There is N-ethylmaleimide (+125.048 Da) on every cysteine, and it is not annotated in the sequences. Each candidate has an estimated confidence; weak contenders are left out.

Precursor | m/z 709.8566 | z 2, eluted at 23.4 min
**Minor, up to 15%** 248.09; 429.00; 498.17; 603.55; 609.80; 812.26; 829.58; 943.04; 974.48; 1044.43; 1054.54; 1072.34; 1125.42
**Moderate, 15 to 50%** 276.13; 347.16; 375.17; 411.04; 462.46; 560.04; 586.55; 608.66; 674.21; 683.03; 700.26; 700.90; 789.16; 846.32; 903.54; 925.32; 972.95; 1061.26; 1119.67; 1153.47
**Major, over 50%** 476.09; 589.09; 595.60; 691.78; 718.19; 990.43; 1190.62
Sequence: EVAESNAELEVTK, firm, 99%
Chemical formula: C59H99N15O25 | Calculated mass: 1417.6937 Da | Explained intensity: 63% | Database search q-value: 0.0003 | Residues whose order the peaks leave open: E1-V2, T12-K13
Identified fragments:
990.43  y_9
476.09  y_4
589.09  y_5
595.60  y_11++
1190.62  y_11
718.19  y_6
347.16  y_3
700.90  precursor-H2O++
903.54  y_8
700.26  y_6-H2O
789.16  y_7
411.04  b_4-H2O
1119.67  y_10
925.32  b_9-H2O
1153.47  b_11-H2O
812.26  b_8-H2O
1072.34  b_10
248.09  y_2
429.00  b_4
498.17  b_5-H2O

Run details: The proteins were cleaved with trypsin. Acquisition: CID on Orbitrap Fusion Lumos. Low-resolution MS/MS; allow 0.5 m/z on fragment masses.